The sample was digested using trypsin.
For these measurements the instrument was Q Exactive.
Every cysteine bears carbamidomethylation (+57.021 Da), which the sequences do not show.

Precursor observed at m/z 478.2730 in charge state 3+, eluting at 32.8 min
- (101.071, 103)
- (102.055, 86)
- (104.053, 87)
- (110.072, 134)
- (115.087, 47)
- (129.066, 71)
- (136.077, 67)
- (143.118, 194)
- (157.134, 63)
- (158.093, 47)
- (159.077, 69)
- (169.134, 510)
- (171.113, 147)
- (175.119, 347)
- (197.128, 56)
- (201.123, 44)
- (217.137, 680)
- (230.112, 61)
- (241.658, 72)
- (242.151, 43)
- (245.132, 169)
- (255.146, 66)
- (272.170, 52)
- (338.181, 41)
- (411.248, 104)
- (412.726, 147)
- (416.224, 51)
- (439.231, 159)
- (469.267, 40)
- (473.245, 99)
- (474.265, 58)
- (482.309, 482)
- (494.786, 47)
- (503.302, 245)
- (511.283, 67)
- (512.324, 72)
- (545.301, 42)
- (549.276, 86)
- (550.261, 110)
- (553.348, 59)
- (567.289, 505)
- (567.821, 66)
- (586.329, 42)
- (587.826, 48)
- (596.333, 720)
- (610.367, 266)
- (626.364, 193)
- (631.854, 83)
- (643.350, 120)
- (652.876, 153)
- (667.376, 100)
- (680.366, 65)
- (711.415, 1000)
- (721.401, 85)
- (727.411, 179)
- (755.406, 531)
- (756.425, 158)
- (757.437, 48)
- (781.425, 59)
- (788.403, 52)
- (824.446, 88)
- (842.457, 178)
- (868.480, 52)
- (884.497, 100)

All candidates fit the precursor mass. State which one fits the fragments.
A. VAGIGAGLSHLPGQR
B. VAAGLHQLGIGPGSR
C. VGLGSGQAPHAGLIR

(B)
b and y ions matched in the spectrum: 4 for A, 14 for B and 2 for C.

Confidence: secure, 99%
Matched peaks: 175.119 y(1), 416.224 y(4), 473.245 y(5), 586.329 y(6), 643.350 y(7), 756.425 y(8), 884.497 y(9), 511.283 y(10)++, 567.821 y(11)++, 596.333 y(12)++, 631.854 y(13)++, 667.376 y(14)++, 171.113 b(2), 242.151 b(3), 158.093 y(1)-NH3, 587.826 y(12)-NH3++, 143.118 a(2), 101.071 imm. Q, 110.072 imm. H